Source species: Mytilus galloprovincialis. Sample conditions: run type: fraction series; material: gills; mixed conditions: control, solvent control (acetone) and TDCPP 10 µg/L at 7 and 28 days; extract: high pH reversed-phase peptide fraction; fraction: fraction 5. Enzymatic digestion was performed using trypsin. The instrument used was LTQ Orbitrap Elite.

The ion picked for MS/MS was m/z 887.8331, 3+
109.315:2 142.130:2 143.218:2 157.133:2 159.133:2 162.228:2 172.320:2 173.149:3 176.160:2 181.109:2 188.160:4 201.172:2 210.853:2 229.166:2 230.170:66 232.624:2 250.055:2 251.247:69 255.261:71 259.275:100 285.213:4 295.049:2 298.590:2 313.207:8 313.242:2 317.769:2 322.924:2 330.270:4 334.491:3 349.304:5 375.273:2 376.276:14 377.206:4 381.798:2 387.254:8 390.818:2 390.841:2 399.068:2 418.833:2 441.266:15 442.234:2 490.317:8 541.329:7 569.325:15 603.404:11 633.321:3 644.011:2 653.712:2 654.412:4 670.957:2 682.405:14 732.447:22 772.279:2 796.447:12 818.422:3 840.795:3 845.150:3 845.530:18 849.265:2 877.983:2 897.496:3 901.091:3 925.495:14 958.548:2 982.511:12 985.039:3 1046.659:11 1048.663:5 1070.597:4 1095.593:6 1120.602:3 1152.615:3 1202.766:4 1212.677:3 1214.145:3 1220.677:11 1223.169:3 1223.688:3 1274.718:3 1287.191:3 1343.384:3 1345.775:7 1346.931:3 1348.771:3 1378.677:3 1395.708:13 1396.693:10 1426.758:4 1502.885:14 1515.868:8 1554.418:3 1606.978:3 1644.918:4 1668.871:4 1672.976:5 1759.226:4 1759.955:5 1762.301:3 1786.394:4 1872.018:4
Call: (+229.16)-M(+15.99)QQLNEGLGQDK(+229.16)IELNK(+229.16) (90%)
Chemical formula: C106[13C]12H200N27[15N]3O36S; Explained intensity: 36%; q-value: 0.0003; Protein: Rootletin (MGAL_10B030738, A0A8B6DTX0); Location: 780-796; Organism: Mytilus galloprovincialis; Measured neutral mass: 2660.477 Da; Order taken from the database: N5-E6, G7-L8, G9-K12
Fragment ions:
* 376.276 = y1
* 490.317 = y2
* 603.404 = y3
* 732.447 = y4
* 845.530 = y5
* 1502.885 = y9
* 1672.976 = y11
* 958.548 = y13++
* 377.206 = b1
* 633.321 = b3
* 1070.597 = y15-NH3++
* 441.266 = b2-CH4SO
* 569.325 = b3-CH4SO
* 682.405 = b4-CH4SO
* 796.447 = b5-CH4SO
* 925.495 = b6-CH4SO
* 982.511 = b7-CH4SO
* 1095.593 = b8-CH4SO
* 1152.615 = b9-CH4SO
* 1395.708 = b11-CH4SO
* 230.170 = tag ion